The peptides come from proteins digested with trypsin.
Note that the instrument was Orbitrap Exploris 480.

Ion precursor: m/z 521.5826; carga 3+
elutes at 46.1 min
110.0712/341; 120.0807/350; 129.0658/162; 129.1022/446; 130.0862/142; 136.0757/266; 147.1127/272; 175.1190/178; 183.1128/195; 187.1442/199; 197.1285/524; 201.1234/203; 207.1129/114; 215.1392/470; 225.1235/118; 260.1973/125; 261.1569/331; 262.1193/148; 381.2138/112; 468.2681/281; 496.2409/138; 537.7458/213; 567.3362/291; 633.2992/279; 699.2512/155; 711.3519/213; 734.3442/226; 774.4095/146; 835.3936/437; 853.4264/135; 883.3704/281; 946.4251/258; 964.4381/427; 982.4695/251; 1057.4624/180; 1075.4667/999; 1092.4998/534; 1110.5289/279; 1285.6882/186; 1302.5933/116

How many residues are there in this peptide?
13 residues in total.

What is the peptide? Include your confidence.
#1 EIEVQETTHDSFK: near certain, 99%

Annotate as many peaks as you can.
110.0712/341 imm(H); 120.0807/350 imm(F); 129.0658/162 unknown; 129.1022/446 y1-H2O; 130.0862/142 y1-NH3; 136.0757/266 unknown; 147.1127/272 y1; 175.1190/178 unknown; 183.1128/195 unknown; 187.1442/199 unknown; 197.1285/524 unknown; 201.1234/203 unknown; 207.1129/114 unknown; 215.1392/470 a2; 225.1235/118 b2-H2O; 260.1973/125 unknown; 261.1569/331 unknown; 262.1193/148 unknown; 381.2138/112 y3; 468.2681/281 unknown; 496.2409/138 y4; 537.7458/213 y9-H2O^2; 567.3362/291 unknown; 633.2992/279 y5; 699.2512/155 unknown; 711.3519/213 unknown; 734.3442/226 y6; 774.4095/146 unknown; 835.3936/437 y7; 853.4264/135 unknown; 883.3704/281 unknown; 946.4251/258 y8-H2O; 964.4381/427 y8; 982.4695/251 unknown; 1057.4624/180 unknown; 1075.4667/999 y9-NH3; 1092.4998/534 y9; 1110.5289/279 unknown; 1285.6882/186 unknown; 1302.5933/116 y11-H2O

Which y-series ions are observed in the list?
y1, y3, y4, y5, y6, y7, y8 and y9.

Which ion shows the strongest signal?
m/z 1075.4667 is due to y9-NH3, that is, the last 9 residues (QETTHDSFK), charge 1+ after loss of ammonia.